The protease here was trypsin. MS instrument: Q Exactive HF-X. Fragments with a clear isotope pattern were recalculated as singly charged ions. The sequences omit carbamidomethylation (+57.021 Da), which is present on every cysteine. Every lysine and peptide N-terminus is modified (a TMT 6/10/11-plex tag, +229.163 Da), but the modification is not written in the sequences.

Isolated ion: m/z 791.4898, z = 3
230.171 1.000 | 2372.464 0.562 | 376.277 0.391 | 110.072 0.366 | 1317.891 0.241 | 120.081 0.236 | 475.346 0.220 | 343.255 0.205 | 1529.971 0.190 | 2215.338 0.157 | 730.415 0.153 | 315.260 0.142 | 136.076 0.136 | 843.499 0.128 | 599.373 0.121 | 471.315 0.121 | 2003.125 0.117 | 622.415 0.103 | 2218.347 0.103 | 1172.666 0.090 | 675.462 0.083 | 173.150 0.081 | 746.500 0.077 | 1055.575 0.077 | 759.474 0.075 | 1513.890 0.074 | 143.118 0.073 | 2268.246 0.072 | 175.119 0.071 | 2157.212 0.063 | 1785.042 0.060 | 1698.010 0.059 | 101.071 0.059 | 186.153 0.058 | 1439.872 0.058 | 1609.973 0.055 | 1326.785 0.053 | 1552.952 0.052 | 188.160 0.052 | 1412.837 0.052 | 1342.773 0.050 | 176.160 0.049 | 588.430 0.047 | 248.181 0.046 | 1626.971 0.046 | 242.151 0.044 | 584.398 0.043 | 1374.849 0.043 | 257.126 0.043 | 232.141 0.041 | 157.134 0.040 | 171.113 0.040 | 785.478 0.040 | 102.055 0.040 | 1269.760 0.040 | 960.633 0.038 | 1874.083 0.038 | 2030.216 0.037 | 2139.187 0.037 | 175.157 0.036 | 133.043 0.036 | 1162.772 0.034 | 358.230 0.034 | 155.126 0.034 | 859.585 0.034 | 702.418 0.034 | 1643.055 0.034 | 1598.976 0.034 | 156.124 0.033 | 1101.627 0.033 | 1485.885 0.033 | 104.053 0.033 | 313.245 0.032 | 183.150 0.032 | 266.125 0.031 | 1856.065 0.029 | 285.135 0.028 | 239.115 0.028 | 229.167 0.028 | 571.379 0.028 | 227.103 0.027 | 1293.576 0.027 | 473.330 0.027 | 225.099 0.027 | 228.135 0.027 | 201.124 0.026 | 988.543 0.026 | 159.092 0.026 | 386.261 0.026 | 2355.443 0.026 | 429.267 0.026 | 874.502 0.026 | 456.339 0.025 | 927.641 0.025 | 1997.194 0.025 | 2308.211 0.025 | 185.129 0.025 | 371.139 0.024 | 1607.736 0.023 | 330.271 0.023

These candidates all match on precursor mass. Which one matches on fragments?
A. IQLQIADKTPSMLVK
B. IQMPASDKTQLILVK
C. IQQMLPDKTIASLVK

Answer: C
Matched ions (b and y): 9 for A, 8 for B and 23 for C.

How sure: very strong, 99%
Matched peaks:
y1 +K	376.28
y2 +V	475.35
y3 +L	588.43
y4 +S	675.46
y5 +A	746.50
y6 +I	859.59
y7 +T	960.63
y8 +K	1317.89
y10 +PD	1529.97
y11 +L	1643.06
y14 +QQM	2030.22
b1 +I	343.26
b2 +Q	471.32
b3 +Q	599.37
b4 +M	730.42
b5 +L	843.50
b7 +PD	1055.58
b8 +K	1412.84
b9 +T	1513.89
b10 +I	1626.97
b11 +A	1698.01
b12 +S	1785.04
b14 +LV	1997.19
a1	315.26
a3	571.38
a4	702.42
a9	1485.89
a10	1598.98
parent	2372.46
Imm-Q	101.07
Imm-M	104.05
cleaved tag	230.17